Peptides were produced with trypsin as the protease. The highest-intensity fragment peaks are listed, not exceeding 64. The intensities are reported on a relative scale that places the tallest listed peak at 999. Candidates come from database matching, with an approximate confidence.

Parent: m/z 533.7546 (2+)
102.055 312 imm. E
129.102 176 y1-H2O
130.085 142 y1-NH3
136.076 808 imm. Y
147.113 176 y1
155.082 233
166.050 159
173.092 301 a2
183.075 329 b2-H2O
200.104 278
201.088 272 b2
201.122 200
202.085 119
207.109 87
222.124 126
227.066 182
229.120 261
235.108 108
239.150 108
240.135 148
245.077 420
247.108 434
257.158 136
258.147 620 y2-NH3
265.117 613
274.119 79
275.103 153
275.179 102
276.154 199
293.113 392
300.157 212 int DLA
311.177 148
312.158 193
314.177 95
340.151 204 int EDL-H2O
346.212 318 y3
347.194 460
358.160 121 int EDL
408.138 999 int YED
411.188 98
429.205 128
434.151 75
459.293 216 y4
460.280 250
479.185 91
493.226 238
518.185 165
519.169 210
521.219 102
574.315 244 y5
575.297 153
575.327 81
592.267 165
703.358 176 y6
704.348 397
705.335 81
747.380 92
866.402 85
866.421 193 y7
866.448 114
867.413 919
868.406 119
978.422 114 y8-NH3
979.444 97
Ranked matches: {"AEYEDLAQK": "high"}
Elemental formula: C46H71N11O18 | Theoretical neutral mass: 1065.4979 Da | Mass error: -3.0 ppm | Cleavages seen: 6 of 8 | Stretches of unproven order: A1-E2, A7-Q8